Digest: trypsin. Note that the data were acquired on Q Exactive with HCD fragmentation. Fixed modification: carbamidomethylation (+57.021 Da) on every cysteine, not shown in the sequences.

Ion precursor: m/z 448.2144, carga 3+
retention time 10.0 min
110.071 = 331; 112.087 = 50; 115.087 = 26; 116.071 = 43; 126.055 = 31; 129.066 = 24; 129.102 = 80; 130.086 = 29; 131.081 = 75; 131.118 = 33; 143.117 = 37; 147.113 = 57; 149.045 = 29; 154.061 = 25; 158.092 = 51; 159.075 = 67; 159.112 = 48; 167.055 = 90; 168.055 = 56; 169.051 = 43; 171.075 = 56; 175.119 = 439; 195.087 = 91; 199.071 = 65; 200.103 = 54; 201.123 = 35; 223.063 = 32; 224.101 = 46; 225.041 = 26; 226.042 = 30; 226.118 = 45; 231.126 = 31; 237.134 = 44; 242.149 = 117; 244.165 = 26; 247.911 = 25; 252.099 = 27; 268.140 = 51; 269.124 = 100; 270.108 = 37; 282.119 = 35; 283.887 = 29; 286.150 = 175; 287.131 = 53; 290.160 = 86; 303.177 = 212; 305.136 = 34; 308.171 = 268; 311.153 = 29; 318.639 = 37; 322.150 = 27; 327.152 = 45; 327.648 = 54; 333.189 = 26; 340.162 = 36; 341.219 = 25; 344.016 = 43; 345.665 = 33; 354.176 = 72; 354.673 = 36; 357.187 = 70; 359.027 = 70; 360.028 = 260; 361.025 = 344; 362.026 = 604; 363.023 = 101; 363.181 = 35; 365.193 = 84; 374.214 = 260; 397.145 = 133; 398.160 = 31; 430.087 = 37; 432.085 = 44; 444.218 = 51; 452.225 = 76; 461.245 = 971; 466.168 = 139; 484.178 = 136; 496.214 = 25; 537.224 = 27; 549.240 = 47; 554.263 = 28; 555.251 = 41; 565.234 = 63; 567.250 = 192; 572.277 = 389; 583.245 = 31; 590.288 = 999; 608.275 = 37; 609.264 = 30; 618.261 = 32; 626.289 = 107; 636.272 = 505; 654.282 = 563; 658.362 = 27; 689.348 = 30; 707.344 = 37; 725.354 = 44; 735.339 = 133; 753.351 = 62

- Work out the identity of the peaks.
  175.119: y(1); 303.177: y(2); 374.214: y(3); 461.245: y(4); 231.126: y(4)²⁺; 590.288: y(5); 308.171: b(3); 365.193: b(4); 452.225: b(5); 567.250: b(6); 654.282: b(7); 327.648: b(7)²⁺; 753.351: b(8); 158.092: y(1)-NH3; 286.150: y(2)-NH3; 357.187: y(3)-NH3; 444.218: y(4)-NH3; 572.277: y(5)-H2O; 287.131: y(5)-NH3²⁺; 290.160: b(3)-H2O; 549.240: b(6)-H2O; 636.272: b(7)-H2O; 318.639: b(7)-H2O²⁺; 735.339: b(8)-H2O; 143.117: a(2); 626.289: a(7); 725.354: a(8); 131.081: internal SA-CO; 159.075: internal SA; 195.087: internal HG; 200.103: internal AQ; 237.134: internal VH; 282.119: internal HGS; 397.145: internal HGSD; 110.071: H immonium; 112.087: R-NH3 immonium

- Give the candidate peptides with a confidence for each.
  AVHGSDSVESAQR
Chance of being right: 99%

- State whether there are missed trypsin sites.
  Zero.

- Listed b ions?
  b3, b4, b5, b6, b7 and b8.

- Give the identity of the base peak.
  That peak, m/z 590.288, is y(5): the last 5 residues (ESAQR), charge 1+.